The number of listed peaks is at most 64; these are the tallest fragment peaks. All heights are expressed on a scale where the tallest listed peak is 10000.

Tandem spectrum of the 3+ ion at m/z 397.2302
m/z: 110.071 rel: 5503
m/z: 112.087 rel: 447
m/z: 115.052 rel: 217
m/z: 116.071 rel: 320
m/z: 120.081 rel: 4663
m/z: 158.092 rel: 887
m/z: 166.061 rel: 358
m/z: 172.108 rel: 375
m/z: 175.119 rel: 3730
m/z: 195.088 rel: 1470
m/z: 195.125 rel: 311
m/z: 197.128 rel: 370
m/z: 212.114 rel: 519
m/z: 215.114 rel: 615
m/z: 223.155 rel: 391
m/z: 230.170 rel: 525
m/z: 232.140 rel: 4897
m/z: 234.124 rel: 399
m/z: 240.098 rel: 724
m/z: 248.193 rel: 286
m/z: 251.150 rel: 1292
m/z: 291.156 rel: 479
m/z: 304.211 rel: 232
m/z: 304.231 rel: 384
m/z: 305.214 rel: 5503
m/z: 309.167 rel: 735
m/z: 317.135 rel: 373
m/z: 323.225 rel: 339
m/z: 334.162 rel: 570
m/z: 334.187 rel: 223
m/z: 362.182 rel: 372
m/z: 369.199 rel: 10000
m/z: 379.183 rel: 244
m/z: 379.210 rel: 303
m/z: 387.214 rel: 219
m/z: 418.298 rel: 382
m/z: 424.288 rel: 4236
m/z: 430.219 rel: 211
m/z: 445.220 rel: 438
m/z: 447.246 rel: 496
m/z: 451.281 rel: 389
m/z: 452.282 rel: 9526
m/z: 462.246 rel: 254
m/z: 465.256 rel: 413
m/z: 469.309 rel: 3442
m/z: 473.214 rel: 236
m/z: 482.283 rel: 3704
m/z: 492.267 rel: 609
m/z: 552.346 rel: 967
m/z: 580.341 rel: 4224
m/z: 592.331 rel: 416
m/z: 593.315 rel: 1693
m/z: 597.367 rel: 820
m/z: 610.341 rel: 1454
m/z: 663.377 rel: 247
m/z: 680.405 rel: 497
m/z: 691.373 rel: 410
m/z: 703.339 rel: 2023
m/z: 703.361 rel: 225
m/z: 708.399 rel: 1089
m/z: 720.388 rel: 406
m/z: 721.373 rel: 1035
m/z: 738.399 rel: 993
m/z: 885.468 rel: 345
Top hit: (+304.21)-FQQLHGR (very strong, 99%)
Mods: a TMTpro tag on the N-terminus
Monoisotopic mass: 1188.6688 Da
Precursor mass error: -0.1 ppm
Share of listed intensity explained: 78%
Backbone bonds with an ion: 6 of 6
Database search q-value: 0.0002
Stretches of unproven order: none
Peaks accounted for: 110.071 H immonium, 112.087 R-17 immonium, 120.081 F immonium, 158.092 y1-17, 175.119 y1, 195.088 internal HG, 215.114 y2-17, 223.155 internal LH-28, 232.140 y2, 251.150 internal LH, 305.214 intact tag, 369.199 y3, 379.210 internal QLH, 424.288 a1, 452.282 b1, 465.256 y4-17, 482.283 y4, 552.346 a2, 580.341 b2, 593.315 y5-17, 610.341 y5, 680.405 a3, 691.373 b3-17, 708.399 b3, 721.373 y6-17, 738.399 y6

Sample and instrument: The sample was obtained from Mus musculus. The sample: strain: C57BL/6J; genotype: wild type; mixed in run: ages 6, 15, 24 and 30 months. Proteins were subjected to digestion with trypsin. The data come from Orbitrap Fusion Lumos.